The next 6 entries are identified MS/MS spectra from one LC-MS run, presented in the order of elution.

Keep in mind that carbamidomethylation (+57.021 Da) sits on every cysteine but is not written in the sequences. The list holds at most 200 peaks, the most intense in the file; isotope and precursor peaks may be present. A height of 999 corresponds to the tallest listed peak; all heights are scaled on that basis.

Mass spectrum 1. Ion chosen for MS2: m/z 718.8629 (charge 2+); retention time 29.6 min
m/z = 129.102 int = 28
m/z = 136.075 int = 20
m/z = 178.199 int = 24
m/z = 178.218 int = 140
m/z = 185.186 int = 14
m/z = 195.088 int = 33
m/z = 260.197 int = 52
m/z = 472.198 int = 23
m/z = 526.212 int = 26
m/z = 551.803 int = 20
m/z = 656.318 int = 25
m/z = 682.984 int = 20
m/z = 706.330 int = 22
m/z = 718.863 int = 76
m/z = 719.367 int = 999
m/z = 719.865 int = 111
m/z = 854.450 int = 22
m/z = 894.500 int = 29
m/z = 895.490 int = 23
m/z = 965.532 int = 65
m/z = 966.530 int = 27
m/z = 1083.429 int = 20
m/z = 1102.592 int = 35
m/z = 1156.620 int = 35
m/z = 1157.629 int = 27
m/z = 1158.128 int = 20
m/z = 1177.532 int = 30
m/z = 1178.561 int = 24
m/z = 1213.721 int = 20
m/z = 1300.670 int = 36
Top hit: GNYHAIYKDDLK 0.90
Mods: none
Precursor error: +1.2 ppm
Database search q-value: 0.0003
Order not fixed by the main ion series: G1-Y3, Y7-D10, L11-K12
Ions assigned: 718.863 precursor²⁺, 965.532 y8, 260.197 y2, 1102.592 y9, 1177.532 b10, 894.500 y7, 129.102 y1-H2O, 966.530 y8 iso1, 526.212 b5-NH3, 656.318 b6, 472.198 b4, 551.803 y9²⁺, 136.075 Imm-Y

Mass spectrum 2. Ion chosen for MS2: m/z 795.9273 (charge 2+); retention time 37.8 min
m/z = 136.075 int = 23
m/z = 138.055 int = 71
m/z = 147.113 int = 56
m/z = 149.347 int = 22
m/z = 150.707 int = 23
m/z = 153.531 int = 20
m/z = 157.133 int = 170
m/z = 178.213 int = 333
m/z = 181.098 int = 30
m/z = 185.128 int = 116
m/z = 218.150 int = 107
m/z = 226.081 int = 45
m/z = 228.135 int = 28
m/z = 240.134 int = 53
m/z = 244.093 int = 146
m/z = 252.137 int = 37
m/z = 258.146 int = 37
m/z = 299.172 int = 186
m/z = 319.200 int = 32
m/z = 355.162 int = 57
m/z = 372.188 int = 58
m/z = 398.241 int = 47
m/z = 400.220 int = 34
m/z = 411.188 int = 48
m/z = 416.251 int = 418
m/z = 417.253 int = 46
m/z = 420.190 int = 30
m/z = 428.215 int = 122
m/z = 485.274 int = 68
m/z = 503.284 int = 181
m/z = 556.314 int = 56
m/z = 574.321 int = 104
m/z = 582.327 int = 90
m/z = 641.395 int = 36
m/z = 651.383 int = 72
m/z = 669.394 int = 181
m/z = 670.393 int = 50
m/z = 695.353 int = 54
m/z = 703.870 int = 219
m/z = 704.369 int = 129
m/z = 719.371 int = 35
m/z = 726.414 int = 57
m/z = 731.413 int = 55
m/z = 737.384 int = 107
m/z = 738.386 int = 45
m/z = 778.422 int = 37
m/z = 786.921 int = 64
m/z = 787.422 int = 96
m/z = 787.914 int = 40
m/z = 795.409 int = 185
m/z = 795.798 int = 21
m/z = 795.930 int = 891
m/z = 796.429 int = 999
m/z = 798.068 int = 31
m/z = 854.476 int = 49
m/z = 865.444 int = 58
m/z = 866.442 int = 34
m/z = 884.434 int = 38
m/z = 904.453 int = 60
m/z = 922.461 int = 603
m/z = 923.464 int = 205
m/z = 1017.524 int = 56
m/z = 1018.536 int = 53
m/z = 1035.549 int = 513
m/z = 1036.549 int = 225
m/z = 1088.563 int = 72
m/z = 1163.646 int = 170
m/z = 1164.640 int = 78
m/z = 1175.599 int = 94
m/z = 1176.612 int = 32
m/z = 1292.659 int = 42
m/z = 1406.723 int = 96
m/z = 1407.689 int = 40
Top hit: AINEKLGQYASPTAK 0.99
Mods: none
Precursor error: -0.8 ppm
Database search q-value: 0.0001
Order not fixed by the main ion series: A1-I2
Ions assigned: 796.429 precursor²⁺ iso1, 795.930 precursor²⁺, 922.461 y9, 1035.549 y10, 416.251 y4, 1036.549 y10 iso1, 703.870 y13²⁺, 923.464 y9 iso1, 299.172 b3, 669.394 b6, 503.284 y5, 1163.646 y11, 157.133 a2, 244.093 int NE, 704.369 y13²⁺ iso1, 428.215 b4, 185.128 b2, 218.150 y2, 737.384 y7, 574.321 y6, 787.422 precursor-NH3²⁺, 1406.723 y13, 1175.599 b11, 582.327 y11²⁺, 1164.640 y11 iso1, 651.383 b6-H2O, 1088.563 b10, 485.274 y5-H2O, 786.921 precursor-H2O²⁺, 904.453 y9-H2O, 372.188 int NEK, 865.444 y8, 726.414 b7, 556.314 b5, 1017.524 b9, 147.113 y1, 695.353 y13-NH3²⁺, 240.134 int EK-H2O, 1018.536 b9 iso1, 670.393 b6 iso1, 854.476 b8, 411.188 b4-NH3, 398.241 y4-H2O, 417.253 y4 iso1, 226.081 int NE-H2O, 738.386 y7 iso1, 258.146 int EK, 641.395 a6, 719.371 y7-H2O, 866.442 y8 iso1, 400.220 a4, 319.200 y3, 1176.612 b11 iso1, 420.190 int GQYA, 228.135 int IN, 136.075 Imm-Y

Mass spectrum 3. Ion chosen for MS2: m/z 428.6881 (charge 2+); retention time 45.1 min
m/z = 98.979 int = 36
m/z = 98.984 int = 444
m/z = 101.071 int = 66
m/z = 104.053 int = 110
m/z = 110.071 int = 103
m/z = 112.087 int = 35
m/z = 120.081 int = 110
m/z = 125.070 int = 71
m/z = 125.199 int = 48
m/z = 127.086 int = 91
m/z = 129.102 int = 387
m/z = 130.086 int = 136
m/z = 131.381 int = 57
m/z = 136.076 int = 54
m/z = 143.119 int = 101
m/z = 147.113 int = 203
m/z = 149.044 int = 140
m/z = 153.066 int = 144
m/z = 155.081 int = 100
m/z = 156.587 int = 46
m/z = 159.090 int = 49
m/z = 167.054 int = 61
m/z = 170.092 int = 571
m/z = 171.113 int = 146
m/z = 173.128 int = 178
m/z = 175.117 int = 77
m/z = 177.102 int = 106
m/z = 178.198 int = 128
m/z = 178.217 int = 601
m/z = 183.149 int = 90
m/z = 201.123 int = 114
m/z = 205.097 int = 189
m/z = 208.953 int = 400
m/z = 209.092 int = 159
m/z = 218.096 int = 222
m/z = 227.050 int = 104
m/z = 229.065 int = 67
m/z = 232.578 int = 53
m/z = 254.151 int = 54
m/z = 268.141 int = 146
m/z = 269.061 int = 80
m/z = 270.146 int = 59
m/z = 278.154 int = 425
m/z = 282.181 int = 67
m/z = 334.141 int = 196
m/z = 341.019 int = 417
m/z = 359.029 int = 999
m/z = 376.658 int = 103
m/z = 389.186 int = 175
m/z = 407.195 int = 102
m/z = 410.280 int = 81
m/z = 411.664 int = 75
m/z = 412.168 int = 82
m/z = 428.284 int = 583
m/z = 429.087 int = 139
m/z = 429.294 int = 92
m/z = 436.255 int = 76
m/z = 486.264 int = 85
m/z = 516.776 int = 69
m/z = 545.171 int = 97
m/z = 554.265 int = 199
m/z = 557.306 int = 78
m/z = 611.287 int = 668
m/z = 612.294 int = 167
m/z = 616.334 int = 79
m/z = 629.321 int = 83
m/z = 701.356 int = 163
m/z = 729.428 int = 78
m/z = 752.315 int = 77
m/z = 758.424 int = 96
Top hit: NMGFEMK 0.99
Mods: none
Precursor error: -0.3 ppm
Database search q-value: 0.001
Order not fixed by the main ion series: N1-M2
Ions assigned: 611.287 y5, 278.154 y2, 129.102 y1-H2O, 218.096 a2, 147.113 y1, 554.265 y4, 334.141 int GFE, 389.186 y3-H2O, 612.294 y5 iso1, 130.086 y1-NH3, 104.053 Imm-M, 120.081 Imm-F, 407.195 y3, 229.065 b2-NH3

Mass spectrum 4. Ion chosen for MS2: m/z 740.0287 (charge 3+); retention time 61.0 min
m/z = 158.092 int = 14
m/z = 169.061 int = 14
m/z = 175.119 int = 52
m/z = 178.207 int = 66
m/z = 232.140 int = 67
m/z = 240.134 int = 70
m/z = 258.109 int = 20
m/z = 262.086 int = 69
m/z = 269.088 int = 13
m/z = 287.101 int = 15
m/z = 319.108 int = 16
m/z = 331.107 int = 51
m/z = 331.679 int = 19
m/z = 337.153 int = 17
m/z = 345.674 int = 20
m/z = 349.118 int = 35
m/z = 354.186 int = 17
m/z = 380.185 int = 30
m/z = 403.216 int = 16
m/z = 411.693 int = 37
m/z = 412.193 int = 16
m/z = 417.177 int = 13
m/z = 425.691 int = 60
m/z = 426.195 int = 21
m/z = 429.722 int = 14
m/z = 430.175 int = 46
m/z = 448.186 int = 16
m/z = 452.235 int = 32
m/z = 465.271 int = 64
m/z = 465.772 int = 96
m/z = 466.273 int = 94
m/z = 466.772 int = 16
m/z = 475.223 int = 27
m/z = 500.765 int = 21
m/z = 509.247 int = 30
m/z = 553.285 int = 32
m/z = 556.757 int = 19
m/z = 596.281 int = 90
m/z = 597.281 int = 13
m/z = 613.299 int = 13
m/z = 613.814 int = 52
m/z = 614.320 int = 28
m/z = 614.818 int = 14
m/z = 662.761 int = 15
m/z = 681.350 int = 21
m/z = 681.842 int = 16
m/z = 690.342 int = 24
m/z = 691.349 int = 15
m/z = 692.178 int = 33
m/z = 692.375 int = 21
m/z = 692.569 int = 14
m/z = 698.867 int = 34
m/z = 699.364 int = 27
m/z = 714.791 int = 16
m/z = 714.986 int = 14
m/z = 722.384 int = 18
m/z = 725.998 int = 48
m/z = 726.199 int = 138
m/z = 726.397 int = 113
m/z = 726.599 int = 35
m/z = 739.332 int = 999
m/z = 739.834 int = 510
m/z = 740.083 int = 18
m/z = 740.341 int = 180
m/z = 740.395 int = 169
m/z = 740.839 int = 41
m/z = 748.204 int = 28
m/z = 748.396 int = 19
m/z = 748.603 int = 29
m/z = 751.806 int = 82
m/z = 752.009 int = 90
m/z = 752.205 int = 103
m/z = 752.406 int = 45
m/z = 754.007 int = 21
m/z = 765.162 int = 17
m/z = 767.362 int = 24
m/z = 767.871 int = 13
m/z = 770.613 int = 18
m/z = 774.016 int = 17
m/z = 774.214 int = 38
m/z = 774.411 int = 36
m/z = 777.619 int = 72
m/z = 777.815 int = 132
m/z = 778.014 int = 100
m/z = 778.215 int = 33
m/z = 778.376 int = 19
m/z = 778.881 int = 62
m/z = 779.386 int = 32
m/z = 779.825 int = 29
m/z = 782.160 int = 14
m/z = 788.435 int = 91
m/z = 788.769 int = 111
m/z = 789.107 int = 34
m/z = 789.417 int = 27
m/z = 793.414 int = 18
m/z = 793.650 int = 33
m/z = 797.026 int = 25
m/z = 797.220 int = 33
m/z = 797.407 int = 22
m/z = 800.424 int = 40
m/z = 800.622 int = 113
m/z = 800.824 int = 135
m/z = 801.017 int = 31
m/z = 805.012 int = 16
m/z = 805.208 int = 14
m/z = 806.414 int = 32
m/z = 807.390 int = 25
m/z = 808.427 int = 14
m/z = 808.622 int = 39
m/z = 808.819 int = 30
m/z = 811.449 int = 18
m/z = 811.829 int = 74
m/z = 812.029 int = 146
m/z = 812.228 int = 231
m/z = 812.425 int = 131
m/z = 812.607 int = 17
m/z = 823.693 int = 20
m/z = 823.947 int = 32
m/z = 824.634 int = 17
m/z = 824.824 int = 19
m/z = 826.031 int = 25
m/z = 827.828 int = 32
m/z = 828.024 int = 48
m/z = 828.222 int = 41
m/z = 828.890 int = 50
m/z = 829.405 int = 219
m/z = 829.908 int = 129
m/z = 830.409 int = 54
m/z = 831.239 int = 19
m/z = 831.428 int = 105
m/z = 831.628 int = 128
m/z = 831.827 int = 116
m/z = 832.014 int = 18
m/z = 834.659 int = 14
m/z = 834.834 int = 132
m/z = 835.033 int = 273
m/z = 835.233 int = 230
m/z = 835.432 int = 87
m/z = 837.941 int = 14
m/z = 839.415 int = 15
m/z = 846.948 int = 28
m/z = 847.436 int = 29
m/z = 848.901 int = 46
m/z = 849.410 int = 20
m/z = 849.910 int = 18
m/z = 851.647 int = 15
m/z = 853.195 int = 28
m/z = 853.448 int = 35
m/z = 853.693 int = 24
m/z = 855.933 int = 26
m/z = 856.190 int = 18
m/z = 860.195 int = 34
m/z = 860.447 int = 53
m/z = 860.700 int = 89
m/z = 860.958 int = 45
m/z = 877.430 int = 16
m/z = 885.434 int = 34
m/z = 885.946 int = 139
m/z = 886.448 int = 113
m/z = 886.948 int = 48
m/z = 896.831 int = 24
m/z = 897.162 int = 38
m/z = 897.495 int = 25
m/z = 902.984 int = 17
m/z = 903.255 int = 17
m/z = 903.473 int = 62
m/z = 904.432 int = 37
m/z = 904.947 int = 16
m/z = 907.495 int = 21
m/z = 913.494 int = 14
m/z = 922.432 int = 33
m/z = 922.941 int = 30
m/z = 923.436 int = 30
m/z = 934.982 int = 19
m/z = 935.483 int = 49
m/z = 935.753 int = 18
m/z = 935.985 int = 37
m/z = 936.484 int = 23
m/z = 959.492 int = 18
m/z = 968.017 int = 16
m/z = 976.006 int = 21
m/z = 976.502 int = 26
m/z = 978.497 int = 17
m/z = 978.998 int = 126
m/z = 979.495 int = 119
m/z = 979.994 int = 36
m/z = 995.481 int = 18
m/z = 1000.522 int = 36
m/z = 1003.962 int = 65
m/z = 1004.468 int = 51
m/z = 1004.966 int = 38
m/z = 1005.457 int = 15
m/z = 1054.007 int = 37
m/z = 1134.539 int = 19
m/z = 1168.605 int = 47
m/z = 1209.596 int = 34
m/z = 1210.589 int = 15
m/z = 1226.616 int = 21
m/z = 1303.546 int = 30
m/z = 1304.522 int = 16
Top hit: TCSVITCGIPVTNGTPGRDGR 0.90
Mods: only the fixed ones
Precursor error: +0.6 ppm
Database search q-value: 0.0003
Order not fixed by the main ion series: T1-C2, G8-I9, P10-D19
Ions assigned: 829.405 y16²⁺, 885.946 y17²⁺, 829.908 y16²⁺ iso1, 978.998 y19²⁺, 979.495 y19²⁺ iso1, 886.448 y17²⁺ iso1, 262.086 b2, 232.140 y2, 778.881 y15²⁺, 830.409 y16²⁺ iso2, 613.814 y12²⁺, 175.119 y1, 331.107 b3-H2O, 935.483 y18²⁺, 886.948 y17²⁺ iso2, 430.175 b4-H2O, 935.985 y18²⁺ iso1, 979.994 y19²⁺ iso2, 349.118 b3, 698.867 y14²⁺, 1209.596 y12-NH3, 779.386 y15²⁺ iso1, 614.320 y12²⁺ iso1, 699.364 y14²⁺ iso1, 936.484 y18²⁺ iso2, 797.407 y8-H2O, 1226.616 y12, 448.186 b4, 877.430 y17-NH3²⁺, 1210.589 y12-NH3 iso1, 158.092 y1-NH3, 614.818 y12²⁺ iso2

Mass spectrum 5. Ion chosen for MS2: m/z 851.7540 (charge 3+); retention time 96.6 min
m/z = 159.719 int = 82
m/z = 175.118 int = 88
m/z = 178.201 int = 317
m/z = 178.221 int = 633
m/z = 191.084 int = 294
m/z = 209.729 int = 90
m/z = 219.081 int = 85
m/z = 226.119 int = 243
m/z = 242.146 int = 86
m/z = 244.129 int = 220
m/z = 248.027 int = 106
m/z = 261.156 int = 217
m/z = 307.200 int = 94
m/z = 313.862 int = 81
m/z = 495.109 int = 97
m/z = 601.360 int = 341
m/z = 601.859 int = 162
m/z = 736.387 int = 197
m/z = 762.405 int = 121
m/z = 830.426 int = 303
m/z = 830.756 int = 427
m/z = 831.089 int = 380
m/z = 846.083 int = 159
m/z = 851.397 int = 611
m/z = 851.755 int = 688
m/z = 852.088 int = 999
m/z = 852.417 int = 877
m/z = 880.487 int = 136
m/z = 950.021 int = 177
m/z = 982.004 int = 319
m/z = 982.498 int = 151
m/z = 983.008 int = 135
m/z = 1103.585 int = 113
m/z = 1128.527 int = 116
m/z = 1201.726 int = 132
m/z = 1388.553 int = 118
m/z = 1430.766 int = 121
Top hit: SMEDKGM[Oxidation]TNINDGLLRGISMLNK 0.90
Mods: oxidation on M7
Precursor error: +0.2 ppm
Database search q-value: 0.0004
Order not fixed by the main ion series: S1-M2, D4-K5, G6-I10, N11-D12, G13-R16, G17-L21, N22-K23
Ions assigned: 852.088 precursor³⁺ iso1, 852.417 precursor³⁺ iso2, 851.755 precursor³⁺, 830.756 precursor-CH4SO³⁺ iso1, 831.089 precursor-CH4SO³⁺ iso2, 601.360 y11²⁺, 982.004 y18²⁺, 830.426 precursor-CH4SO³⁺, 191.084 a2, 244.129 y2-NH3, 261.156 y2, 601.859 y11²⁺ iso1, 846.083 precursor-NH3³⁺, 982.498 y18²⁺ iso1, 983.008 y18²⁺ iso2, 1201.726 y11, 762.405 y7, 1430.766 y13, 1103.585 y20²⁺, 219.081 b2

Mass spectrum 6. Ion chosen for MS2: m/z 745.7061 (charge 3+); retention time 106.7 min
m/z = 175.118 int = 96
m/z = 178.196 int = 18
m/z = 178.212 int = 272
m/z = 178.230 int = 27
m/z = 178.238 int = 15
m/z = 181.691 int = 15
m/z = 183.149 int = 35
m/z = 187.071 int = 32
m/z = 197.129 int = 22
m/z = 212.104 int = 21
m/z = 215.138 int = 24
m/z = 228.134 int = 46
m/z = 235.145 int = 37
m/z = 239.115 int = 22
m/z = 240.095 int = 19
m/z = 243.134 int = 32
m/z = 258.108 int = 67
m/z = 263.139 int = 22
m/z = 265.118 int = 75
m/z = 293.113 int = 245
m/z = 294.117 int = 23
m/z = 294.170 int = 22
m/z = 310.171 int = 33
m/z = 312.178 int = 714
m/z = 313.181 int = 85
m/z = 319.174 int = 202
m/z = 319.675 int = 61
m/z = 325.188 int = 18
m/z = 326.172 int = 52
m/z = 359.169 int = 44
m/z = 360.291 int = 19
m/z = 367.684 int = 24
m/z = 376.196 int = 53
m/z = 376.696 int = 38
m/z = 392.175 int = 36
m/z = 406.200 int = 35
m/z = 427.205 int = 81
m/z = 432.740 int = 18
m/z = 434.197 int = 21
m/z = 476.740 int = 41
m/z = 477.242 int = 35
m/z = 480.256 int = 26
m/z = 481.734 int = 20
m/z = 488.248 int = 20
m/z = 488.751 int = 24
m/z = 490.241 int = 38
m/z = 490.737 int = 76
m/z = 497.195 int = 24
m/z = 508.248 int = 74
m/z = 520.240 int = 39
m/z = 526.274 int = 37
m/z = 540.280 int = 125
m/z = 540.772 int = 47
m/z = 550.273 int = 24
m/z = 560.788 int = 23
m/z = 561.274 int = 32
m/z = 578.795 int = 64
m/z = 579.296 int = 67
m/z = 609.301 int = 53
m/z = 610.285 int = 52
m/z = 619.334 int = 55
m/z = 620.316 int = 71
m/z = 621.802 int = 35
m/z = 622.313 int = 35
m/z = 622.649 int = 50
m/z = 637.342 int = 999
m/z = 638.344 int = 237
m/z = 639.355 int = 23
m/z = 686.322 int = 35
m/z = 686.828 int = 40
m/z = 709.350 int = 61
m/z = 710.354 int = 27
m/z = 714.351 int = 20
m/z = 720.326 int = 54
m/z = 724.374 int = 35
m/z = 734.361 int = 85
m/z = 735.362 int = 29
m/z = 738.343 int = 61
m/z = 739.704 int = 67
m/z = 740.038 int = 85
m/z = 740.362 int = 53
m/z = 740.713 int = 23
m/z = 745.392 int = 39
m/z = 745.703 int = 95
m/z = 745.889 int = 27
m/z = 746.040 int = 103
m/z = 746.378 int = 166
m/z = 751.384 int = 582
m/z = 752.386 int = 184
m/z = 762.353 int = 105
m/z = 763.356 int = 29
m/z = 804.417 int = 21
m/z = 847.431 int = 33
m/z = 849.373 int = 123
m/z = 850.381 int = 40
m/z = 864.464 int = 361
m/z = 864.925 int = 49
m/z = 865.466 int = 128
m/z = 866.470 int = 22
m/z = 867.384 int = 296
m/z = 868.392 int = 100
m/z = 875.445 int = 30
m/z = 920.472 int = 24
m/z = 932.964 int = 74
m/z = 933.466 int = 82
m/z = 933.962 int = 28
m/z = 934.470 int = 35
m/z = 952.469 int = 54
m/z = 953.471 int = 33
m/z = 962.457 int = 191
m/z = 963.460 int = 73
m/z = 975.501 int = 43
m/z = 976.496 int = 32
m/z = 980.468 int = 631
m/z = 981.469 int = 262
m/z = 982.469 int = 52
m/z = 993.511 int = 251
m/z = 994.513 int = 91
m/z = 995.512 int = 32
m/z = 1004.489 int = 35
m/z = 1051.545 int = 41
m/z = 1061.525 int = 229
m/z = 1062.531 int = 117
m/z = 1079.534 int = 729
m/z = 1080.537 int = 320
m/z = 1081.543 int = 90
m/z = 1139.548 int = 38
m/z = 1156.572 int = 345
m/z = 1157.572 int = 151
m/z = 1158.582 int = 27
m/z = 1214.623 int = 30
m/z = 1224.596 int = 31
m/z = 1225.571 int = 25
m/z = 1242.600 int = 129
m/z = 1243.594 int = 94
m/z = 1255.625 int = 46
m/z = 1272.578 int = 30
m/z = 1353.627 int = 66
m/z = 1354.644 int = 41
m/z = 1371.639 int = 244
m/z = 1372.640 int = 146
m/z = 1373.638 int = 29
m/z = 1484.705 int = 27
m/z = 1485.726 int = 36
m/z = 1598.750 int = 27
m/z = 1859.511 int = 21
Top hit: EGAIHTEELVYELNPLDHR 0.99
Mods: none
Precursor error: -0.1 ppm
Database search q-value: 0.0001
Order not fixed by the main ion series: E1-G2, P15-L16
Ions assigned: 637.342 y5, 1079.534 b10, 312.178 y2, 980.468 b9, 751.384 y6, 864.464 y7, 1156.572 y9, 1080.537 b10 iso1, 867.384 b8, 981.469 b9 iso1, 993.511 y8, 293.113 int YE, 1371.639 b12, 638.344 y5 iso1, 1061.525 b10-H2O, 319.174 y5²⁺, 752.386 y6 iso1, 746.378 precursor³⁺ iso2, 1157.572 y9 iso1, 1372.640 b12 iso1, 1242.600 b11, 865.466 y7 iso1, 849.373 b8-H2O, 1062.531 b10-H2O iso1, 746.040 precursor³⁺ iso1, 868.392 b8 iso1, 175.118 y1, 745.703 precursor³⁺, 1243.594 b11 iso1, 994.513 y8 iso1, 1081.543 b10 iso2, 740.038 precursor-H2O³⁺ iso1, 734.361 y6-NH3, 313.181 y2 iso1, 933.466 y15²⁺ iso1, 427.205 y3, 490.737 b9²⁺, 265.118 int YE-CO, 932.964 y15²⁺, 508.248 b5, 620.316 y5-NH3, 579.296 y9²⁺ iso1, 739.704 precursor-H2O³⁺, 258.108 b3, 1353.627 b12-H2O, 578.795 y9²⁺, 319.675 y5²⁺ iso1, 738.343 b7, 619.334 y5-H2O, 720.326 b7-H2O, 952.469 a9, 376.196 y6²⁺, 609.301 b6, 326.172 int PLD, 982.469 b9 iso2, 228.134 int LN, 975.501 y8-H2O, 1051.545 a10, 850.381 b8-H2O iso1, 686.828 b12²⁺ iso1, 520.240 int YELN, 376.696 y6²⁺ iso1, 1139.548 y9-NH3, 490.241 b5-H2O, 235.145 int VY-CO, 686.322 b12²⁺, 621.802 b11²⁺, 934.470 y15²⁺ iso3, 310.171 y5-H2O²⁺, 953.471 a9 iso1, 187.071 b2, 976.496 y8-H2O iso1, 243.134 int EL, 995.512 y8 iso2, 1224.596 b11-H2O, 735.362 y6-NH3 iso1, 1373.638 b12 iso2, 933.962 y15²⁺ iso2, 1158.582 y9 iso2, 480.256 a5, 215.138 int EL-CO, 367.684 y6-NH3²⁺, 497.195 int HTEE, 488.751 y8-NH3²⁺, 294.117 int YE iso1, 239.115 int HT, 263.139 int VY, 866.470 y7 iso2, 294.170 y2-H2O, 212.104 int NP, 434.197 b8²⁺, 481.734 b9-H2O²⁺, 488.248 y8-H2O²⁺, 240.095 b3-H2O, 432.740 y7²⁺, 325.188 int LNP

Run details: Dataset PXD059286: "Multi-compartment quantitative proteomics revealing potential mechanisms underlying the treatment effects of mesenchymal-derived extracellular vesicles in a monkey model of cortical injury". Sampled organism(s): Macaca mulatta. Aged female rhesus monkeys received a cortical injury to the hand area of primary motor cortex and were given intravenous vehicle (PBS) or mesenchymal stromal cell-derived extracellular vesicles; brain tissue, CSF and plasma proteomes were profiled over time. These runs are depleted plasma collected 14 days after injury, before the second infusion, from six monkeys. High Select depletion of abundant plasma proteins, detergent-cocktail extraction, precipitation and on-pellet trypsin digestion (SEPOD); nano-LC on 65 cm CSH C18 column, 180 min gradient, Orbitrap Fusion Lumos DDA, 240k MS1, HCD MS2 in Orbitrap. Protease for the digest: trypsin. Spectra were recorded on Orbitrap Fusion Lumos using HCD fragmentation.